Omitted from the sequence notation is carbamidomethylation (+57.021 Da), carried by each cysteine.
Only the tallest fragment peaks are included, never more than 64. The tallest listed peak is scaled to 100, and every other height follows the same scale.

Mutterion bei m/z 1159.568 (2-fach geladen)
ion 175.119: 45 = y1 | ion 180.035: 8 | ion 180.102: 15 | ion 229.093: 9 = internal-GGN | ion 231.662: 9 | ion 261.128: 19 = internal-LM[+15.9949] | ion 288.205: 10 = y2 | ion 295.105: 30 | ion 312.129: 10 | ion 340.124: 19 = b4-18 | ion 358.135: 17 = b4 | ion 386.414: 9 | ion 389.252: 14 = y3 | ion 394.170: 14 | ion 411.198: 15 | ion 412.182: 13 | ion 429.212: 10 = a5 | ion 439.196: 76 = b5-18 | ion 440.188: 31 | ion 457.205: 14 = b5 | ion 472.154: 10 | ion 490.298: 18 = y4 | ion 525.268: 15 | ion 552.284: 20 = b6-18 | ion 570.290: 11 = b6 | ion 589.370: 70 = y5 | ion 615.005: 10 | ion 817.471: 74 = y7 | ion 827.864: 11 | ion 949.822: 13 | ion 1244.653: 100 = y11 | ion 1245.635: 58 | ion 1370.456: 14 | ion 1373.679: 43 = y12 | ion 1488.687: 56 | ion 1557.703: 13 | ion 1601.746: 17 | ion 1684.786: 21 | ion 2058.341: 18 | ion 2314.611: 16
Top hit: EGGNVLM[+15.9949]LDEPTNDLDVTTLR
Certainty: confident
Modifications: oxidation on M7
Calculated mass: 2317.1108 Da
Order taken from the database: E1-N4, M7-D9, P11-D14, L15-D16

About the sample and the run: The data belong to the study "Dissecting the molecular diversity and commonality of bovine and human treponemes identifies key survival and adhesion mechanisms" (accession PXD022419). The digestion used trypsin. Instrument for these spectra: Q Exactive.